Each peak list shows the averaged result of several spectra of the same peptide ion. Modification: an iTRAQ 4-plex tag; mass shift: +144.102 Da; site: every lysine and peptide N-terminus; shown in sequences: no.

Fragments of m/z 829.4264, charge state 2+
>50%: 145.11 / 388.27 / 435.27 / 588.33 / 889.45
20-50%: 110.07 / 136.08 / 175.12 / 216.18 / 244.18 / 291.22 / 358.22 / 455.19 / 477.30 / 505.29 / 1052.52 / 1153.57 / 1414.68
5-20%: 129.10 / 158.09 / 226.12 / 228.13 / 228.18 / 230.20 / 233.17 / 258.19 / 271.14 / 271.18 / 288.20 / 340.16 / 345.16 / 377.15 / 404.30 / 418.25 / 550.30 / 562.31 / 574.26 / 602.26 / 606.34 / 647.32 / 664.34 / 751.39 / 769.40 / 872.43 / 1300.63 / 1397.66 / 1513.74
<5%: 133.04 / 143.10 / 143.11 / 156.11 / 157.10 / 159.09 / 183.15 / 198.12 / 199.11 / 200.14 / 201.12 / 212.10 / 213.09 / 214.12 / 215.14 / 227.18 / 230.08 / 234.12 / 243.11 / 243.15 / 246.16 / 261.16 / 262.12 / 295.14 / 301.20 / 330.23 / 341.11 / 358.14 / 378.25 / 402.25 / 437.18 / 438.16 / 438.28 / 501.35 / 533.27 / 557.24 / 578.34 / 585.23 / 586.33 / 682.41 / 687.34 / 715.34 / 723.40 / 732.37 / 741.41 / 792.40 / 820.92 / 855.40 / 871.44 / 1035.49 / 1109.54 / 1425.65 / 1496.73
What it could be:
  VNFTYPQNDFLR - confident
Formula: C74[13C]3H112N19[15N]O21
Residues the ladder does not order: none
Interpreted peaks: 175.12 y1+, 288.20 y2+, 435.27 y3+, 550.30 y4+, 664.34 y5+, 792.40 y6+, 889.45 y7+, 1052.52 y8+, 1153.57 y9+, 1300.63 y10+, 1414.68 y11+, 244.18 b1+, 358.22 b2+, 505.29 b3+, 606.34 b4+, 769.40 b5+, 158.09 y1-NH3+, 271.18 y2-NH3+, 418.25 y3-NH3+, 533.27 y4-NH3+, 647.32 y5-NH3+, 871.44 y7-H2O+, 872.43 y7-NH3+, 1035.49 y8-NH3+, 1397.66 y11-NH3+, 588.33 b4-H2O+, 751.39 b5-H2O+, 216.18 a1+, 330.23 a2+, 477.30 a3+, 578.34 a4+, 741.41 a5+, 820.92 p-NH3++, 198.12 internal PQ-CO, 226.12 internal PQ, 230.08 internal ND, 233.17 internal FL-CO, 234.12 internal NF-CO, 243.11 internal QN, 261.16 internal FL, 262.12 internal NF, 340.16 internal PQN, 358.14 internal QND, 377.15 internal NDF, 455.19 internal PQND, 602.26 internal PQNDF, 715.34 internal PQNDFL, 136.08 Imm-Y, 145.11 tag ion

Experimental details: This one is from Plasmodium falciparum. Fragmentation = HCD.